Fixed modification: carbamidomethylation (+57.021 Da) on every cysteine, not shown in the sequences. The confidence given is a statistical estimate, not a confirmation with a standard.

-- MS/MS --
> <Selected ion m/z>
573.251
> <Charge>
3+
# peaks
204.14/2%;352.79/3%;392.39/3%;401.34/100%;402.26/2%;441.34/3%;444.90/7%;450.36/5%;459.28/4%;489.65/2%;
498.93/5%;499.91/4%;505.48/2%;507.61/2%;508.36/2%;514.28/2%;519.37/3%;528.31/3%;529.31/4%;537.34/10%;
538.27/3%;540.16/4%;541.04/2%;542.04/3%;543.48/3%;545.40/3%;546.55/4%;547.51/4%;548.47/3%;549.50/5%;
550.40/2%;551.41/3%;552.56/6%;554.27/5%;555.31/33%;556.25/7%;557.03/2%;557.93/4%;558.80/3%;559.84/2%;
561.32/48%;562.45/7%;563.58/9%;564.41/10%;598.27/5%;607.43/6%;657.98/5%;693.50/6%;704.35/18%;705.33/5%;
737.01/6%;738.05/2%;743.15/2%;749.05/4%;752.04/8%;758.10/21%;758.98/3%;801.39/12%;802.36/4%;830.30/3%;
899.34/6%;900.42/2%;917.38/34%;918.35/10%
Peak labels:
401.34 → y9(2+)
917.38 → b9
758.10 → b16(2+)
704.35 → y8
801.39 → y9
918.35 → b9 isotope
607.43 → y7
705.33 → y8 isotope
802.36 → y9 isotope
830.30 → b8
204.14 → y2
Best candidate: SKPEADDSSPPGSGSDGK, 90%
Formula: C68H108N20O32 | Calculated mass: 1716.7439 Da | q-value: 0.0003 | Neutral mass: 1716.731 Da

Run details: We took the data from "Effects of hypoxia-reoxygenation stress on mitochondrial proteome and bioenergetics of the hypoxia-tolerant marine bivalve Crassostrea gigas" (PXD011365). Species: Magallana gigas. Conditions of this sample: material: gill mitochondria; extract: phosphoprotein-enriched mitochondrial proteins. Protein digestion was performed with trypsin. Low-resolution MS/MS; allow 0.5 m/z on fragment masses.